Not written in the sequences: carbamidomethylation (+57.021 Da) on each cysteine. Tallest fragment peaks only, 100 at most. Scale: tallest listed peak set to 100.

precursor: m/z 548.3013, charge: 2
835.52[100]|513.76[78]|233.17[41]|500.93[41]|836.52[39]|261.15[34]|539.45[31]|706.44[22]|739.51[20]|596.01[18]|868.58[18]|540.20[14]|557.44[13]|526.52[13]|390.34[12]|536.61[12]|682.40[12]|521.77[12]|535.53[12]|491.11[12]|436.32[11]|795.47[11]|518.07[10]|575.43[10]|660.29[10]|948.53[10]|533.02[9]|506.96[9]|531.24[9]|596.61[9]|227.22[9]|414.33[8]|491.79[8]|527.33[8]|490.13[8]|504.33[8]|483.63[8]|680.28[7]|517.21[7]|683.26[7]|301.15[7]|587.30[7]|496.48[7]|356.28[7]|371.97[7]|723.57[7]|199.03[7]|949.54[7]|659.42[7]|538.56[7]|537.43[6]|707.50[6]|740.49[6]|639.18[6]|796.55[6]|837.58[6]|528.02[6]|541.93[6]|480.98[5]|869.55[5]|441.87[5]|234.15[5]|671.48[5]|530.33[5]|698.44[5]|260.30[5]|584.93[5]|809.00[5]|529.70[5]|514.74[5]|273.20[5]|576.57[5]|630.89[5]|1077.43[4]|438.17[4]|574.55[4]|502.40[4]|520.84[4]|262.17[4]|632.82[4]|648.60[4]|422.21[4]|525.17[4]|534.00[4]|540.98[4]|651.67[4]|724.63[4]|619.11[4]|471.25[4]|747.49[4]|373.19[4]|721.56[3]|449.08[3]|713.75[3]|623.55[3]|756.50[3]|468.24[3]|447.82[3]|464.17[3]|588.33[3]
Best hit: FLEMAMILK (99%)
Elemental formula: C51H86N10O12S2 | Share of listed intensity explained: 29% | Backbone bonds with an ion: 5 of 8 | Precursor neutral mass: 1094.588 Da | Order taken from the database: A5-I7, L8-K9
Marked peaks:
- 260.30: y2
- 575.43: y5
- 706.44: y6
- 835.52: y7
- 948.53: y8
- 261.15: b2
- 390.34: b3
- 356.28: y3-NH3
- 557.44: y5-H2O
- 233.17: a2
- 539.45: precursor-H2O++
- 576.57: y5 isotope
- 707.50: y6 isotope

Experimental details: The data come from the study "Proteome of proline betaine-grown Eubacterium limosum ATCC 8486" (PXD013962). Sample: Eubacterium limosum. Sample details: strain: ATCC 8486; material: cells; medium: defined medium with 50 mM proline betaine; treatment: growth substrate proline betaine. Protease for the digest: trypsin. Instrument for these spectra: Orbitrap Fusion. Fragment masses are of low resolution, good to about 0.5 m/z.